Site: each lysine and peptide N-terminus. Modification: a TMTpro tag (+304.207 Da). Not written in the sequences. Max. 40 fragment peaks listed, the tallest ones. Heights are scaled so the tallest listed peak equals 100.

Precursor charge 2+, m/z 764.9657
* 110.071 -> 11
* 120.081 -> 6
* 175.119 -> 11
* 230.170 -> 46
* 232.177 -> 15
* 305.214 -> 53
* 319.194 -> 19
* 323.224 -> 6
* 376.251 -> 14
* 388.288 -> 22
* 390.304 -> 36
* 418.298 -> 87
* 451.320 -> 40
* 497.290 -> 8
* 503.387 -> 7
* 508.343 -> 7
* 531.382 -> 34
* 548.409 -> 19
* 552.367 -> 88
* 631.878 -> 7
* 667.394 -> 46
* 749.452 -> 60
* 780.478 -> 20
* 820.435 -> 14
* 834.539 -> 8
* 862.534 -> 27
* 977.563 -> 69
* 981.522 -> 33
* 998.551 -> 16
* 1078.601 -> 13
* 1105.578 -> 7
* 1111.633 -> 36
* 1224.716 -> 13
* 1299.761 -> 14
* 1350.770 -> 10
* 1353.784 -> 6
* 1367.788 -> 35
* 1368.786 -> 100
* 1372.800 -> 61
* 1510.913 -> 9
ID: LLW(+31.99)IDTK (confidence 90%)
Mods: dioxidation on W3; Explained intensity: 59%; Bond coverage: 6 of 6; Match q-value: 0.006; Order taken from the database: none
Assignments:
* 110.071 -> 11 = unassigned
* 120.081 -> 6 = unassigned
* 175.119 -> 11 = unassigned
* 230.170 -> 46 = unassigned
* 232.177 -> 15 = unassigned
* 305.214 -> 53 = intact tag
* 319.194 -> 19 = unassigned
* 323.224 -> 6 = unassigned
* 376.251 -> 14 = unassigned
* 388.288 -> 22 = unassigned
* 390.304 -> 36 = a1
* 418.298 -> 87 = b1
* 451.320 -> 40 = y1
* 497.290 -> 8 = unassigned
* 503.387 -> 7 = a2
* 508.343 -> 7 = unassigned
* 531.382 -> 34 = b2
* 548.409 -> 19 = unassigned
* 552.367 -> 88 = y2
* 631.878 -> 7 = unassigned
* 667.394 -> 46 = y3
* 749.452 -> 60 = b3
* 780.478 -> 20 = y4
* 820.435 -> 14 = unassigned
* 834.539 -> 8 = a4
* 862.534 -> 27 = b4
* 977.563 -> 69 = b5
* 981.522 -> 33 = y5-NH3
* 998.551 -> 16 = y5
* 1078.601 -> 13 = b6
* 1105.578 -> 7 = unassigned
* 1111.633 -> 36 = y6
* 1224.716 -> 13 = unassigned
* 1299.761 -> 14 = unassigned
* 1350.770 -> 10 = unassigned
* 1353.784 -> 6 = unassigned
* 1367.788 -> 35 = unassigned
* 1368.786 -> 100 = unassigned
* 1372.800 -> 61 = unassigned
* 1510.913 -> 9 = unassigned

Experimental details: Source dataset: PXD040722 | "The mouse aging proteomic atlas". The sample comes from Mus musculus. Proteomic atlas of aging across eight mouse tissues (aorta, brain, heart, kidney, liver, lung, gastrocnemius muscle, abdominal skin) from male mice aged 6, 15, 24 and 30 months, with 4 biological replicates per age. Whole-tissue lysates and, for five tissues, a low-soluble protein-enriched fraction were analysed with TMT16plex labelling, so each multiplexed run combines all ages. Experimental condition: strain: C57BL/6J; genotype: wild type; mixed in run: ages 6, 15, 24 and 30 months. The digestion used trypsin. For these measurements the instrument was Orbitrap Fusion Lumos.